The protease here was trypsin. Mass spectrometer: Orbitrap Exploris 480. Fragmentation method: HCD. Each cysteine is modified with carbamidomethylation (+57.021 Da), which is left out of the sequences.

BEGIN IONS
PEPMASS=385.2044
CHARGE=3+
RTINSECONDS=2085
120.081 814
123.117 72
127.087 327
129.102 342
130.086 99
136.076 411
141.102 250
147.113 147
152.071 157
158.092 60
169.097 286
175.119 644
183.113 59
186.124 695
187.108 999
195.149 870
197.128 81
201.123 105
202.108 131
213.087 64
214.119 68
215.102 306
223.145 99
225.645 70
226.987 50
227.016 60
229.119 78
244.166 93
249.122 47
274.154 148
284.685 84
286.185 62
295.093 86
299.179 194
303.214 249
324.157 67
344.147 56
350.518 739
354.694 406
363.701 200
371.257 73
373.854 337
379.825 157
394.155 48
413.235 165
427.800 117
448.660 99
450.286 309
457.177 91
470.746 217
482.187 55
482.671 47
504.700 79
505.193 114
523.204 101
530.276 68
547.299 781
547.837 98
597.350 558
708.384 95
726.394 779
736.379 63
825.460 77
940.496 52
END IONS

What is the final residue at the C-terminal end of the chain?
Arginine, i.e. R.

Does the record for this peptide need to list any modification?
No.

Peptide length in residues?
9 residues long.

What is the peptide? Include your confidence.
NVDVEFFKR (confidence 0.99)

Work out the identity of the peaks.
- 175.119: y1
- 303.214: y2
- 450.286: y3
- 225.645: y3²⁺
- 597.350: y4
- 299.179: y4²⁺
- 726.394: y5
- 363.701: y5²⁺
- 825.460: y6
- 413.235: y6²⁺
- 940.496: y7
- 470.746: y7²⁺
- 214.119: b2
- 158.092: y1-NH3
- 286.185: y2-NH3
- 708.384: y5-H2O
- 354.694: y5-H2O²⁺
- 186.124: a2
- 344.147: internal DVE
- 120.081: F immonium

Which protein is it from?
Microtubule-associated protein 1B (MAP1B, P46821), residues 2371 to 2379.